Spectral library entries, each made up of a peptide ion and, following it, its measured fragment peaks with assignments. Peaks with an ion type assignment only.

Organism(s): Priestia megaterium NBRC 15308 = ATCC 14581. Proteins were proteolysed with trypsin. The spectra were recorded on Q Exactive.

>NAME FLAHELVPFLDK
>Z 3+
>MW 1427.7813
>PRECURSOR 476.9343
(110.071) 22 [H immonium]
(120.081) 100 [F immonium]
(129.102) 27 [y1-H2O]
(130.087) 22 [y1-NH3]
(147.113) 22 [y1]
(209.103) 12 [internal AH]
(217.134) 31 [internal PF-CO]
(233.164) 20 [a2]
(244.129) 4 [y2-H2O]
(245.129) 36 [internal PF]
(262.139) 26 [y2]
(267.109) 8 [internal HE]
(338.145) 17 [internal AHE]
(358.212) 11 [internal PFL]
(375.223) 19 [y3]
(451.228) 9 [internal LAHE]
(473.238) 11 [internal PFLD]
(522.291) 12 [y4]
(598.298) 13 [b5]
(619.344) 26 [y5]
(711.381) 9 [b6]
Match confidence: 0.99

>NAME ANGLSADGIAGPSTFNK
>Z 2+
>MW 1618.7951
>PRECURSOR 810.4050
(120.081) 14 [F immonium]
(129.102) 30 [y1-H2O]
(130.086) 11 [y1-NH3]
(141.066) 16 [internal SA-H2O]
(143.118) 15 [internal GL-CO]
(147.113) 11 [y1]
(159.076) 9 [internal SA]
(169.061) 30 [b2-NH3]
(171.112) 9 [internal GL]
(172.072) 16 [internal NG]
(186.087) 67 [b2]
(225.098) 40 [b3-H2O]
(226.082) 24 [b3-NH3]
(226.118) 21 [internal AGP]
(243.109) 99 [b3]
(243.145) 8 [y2-H2O]
(244.130) 11 [y2-NH3]
(261.155) 49 [y2]
(285.156) 12 [internal NGL]
(363.165) 12 [internal TFN]
(426.198) 31 [b5-NH3]
(497.233) 9 [b6-NH3]
(509.273) 27 [y4]
(676.331) 11 [y6-NH3]
(693.355) 49 [y6]
(732.362) 7 [y7-H2O]
(733.356) 8 [y7-NH3]
(750.377) 100 [y7]
(821.415) 100 [y8]
(991.521) 46 [y10]
(1106.548) 16 [y11]
(1264.620) 22 [y13]
Match confidence: 0.99

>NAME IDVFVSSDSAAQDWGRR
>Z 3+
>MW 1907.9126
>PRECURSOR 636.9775
(158.092) 8 [y1-NH3]
(159.076) 5 [internal SA]
(159.091) 7 [W immonium]
(175.119) 47 [y1]
(187.108) 11 [internal VS]
(201.123) 24 [a2]
(215.102) 7 [internal DV]
(219.149) 34 [internal VF-CO]
(229.118) 41 [b2]
(247.145) 22 [internal VF]
(287.664) 15 [y4^2+]
(328.187) 12 [b3]
(362.172) 7 [internal DVF]
(400.208) 4 [internal WGR]
(556.306) 9 [b5-H2O]
(557.294) 13 [y4-NH3]
(574.320) 50 [b5]
(672.324) 6 [y5-NH3]
(791.373) 22 [y14^2+]
(800.379) 4 [y6-NH3]
(840.906) 8 [y15^2+]
(871.420) 6 [y7-NH3]
(1046.512) 100 [y9]
(1335.601) 38 [b13]
(1434.675) 38 [y13]
(1795.836) 11 [y16]
Match confidence: 0.99